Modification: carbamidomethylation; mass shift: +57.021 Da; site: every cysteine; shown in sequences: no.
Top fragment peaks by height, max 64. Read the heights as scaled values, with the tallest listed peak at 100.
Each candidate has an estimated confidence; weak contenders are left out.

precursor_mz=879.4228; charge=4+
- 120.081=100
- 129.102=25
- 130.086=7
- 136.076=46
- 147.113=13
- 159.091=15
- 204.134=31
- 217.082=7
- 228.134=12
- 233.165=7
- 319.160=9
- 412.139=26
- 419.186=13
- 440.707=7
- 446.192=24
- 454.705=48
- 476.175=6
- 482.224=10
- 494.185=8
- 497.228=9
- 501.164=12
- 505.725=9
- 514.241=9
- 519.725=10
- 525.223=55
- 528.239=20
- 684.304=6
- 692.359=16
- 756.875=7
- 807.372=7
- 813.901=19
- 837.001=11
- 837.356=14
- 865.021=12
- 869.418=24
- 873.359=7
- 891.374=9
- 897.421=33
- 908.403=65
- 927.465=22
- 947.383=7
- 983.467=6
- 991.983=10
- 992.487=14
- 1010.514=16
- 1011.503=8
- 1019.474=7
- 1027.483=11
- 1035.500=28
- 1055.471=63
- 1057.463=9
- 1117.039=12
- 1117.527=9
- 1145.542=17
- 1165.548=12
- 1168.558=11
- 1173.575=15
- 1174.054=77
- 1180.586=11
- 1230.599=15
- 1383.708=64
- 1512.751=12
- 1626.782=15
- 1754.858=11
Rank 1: CNHIPTNAFIGGYSEVQNEPLYIGRAMYDGK
Certainty: firm, 99%
Formula: C155H232N42O48S2 | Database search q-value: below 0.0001 | Measured neutral mass: 3513.662 Da | Residues whose order the peaks leave open: C1-H3, P5-N7, P20-L21, G24-R25, A26-M27
Annotated peaks:
120.081  immonium F
129.102  y1-H2O
130.086  y1-NH3
136.076  immonium Y
147.113  y1
204.134  y2
217.082  int(SE)
228.134  int(VQ)
319.160  y3
412.139  b3
419.186  b7 2+
446.192  b8-NH3 2+
454.705  b8 2+
482.224  y4
497.228  a4
519.725  b9-NH3 2+
525.223  b4
528.239  b9 2+
684.304  y6
692.359  y12 2+
756.875  y13 2+
813.901  y14 2+
869.418  y15-NH3 2+
891.374  b8-NH3
897.421  y8
908.403  b8
927.465  y16 2+
983.467  y17-NH3 2+
991.983  y17 2+
992.487  y17 2+ isotope
1010.514  y9
1027.483  a9
1035.500  y18 2+
1055.471  b9
1057.463  b19-H2O 2+
1117.039  y19 2+
1145.542  y20 2+
1165.548  y21-NH3 2+
1168.558  b10
1173.575  y10
1174.054  y21 2+
1230.599  y22 2+
1383.708  y12
1512.751  y13
1626.782  y14
1754.858  y15

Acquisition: Sampled organism(s): Trichoplusia ni. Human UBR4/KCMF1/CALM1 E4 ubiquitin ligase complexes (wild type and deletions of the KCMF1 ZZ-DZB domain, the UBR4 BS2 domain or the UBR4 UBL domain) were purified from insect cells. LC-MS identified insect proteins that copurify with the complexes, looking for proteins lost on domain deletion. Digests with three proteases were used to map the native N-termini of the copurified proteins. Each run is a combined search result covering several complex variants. The sample: strain: High Five cells; material: purified recombinant human UBR4/KCMF1/CALM1 complex with copurified insect proteins; extract: HisTrap affinity and size-exclusion purification. Proteins were digested with trypsin. MS/MS on Orbitrap Exploris 480, fragmentation by HCD.